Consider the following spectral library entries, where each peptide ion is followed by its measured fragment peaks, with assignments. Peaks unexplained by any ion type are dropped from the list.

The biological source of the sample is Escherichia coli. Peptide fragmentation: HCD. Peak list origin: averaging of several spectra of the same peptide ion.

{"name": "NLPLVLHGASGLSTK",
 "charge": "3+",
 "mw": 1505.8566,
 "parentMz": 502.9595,
 "masses": [129.102, 130.087, 147.113, 200.140, 228.135, 248.161, 310.213, 335.193, 429.228, 535.307, 640.373, 663.367, 720.388, 857.448, 970.535],
 "heights": [45, 15, 25, 100, 14, 7, 31, 7, 23, 14, 29, 4, 33, 29, 11],
 "label": ["y1-H2O", "y1-NH3", "y1", "a2", "b2", "y2", "internal PLV", "y3", "y9(2+)", "y11(2+)", "y13(2+)", "y7", "y8", "y9", "y10"]}
P(correct): 99%

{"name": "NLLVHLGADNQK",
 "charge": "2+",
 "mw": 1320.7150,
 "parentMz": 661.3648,
 "masses": [101.071, 110.072, 129.102, 130.086, 147.113, 200.139, 228.135, 341.218, 441.726, 632.300, 745.381, 882.443, 981.512],
 "heights": [61, 48, 100, 25, 58, 70, 62, 56, 16, 34, 25, 40, 21],
 "label": ["immonium Q", "immonium H", "y1-H2O", "y1-NH3", "y1", "a2", "b2", "b3", "y8(2+)", "y6", "y7", "y8", "y9"]}
P(correct): 99%

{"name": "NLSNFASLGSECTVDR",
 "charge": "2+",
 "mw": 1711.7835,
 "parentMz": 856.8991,
 "masses": [120.081, 175.119, 200.139, 202.082, 211.107, 228.134, 262.118, 290.146, 297.156, 315.166, 349.151, 576.279, 593.271, 722.314, 809.344, 866.366, 979.450, 1066.483, 1137.519, 1284.589, 1398.634, 1485.660],
 "heights": [31, 79, 92, 27, 17, 63, 10, 8, 23, 12, 17, 12, 20, 8, 19, 100, 36, 81, 69, 27, 22, 28],
 "label": ["immonium F", "y1", "a2", "internal SN", "b2-NH3", "b2", "internal NF", "y2", "b3-H2O", "b3", "internal SNF", "b5", "y5", "y6", "y7", "y8", "y9", "y10", "y11", "y12", "y13", "y14"]}
P(correct): 99%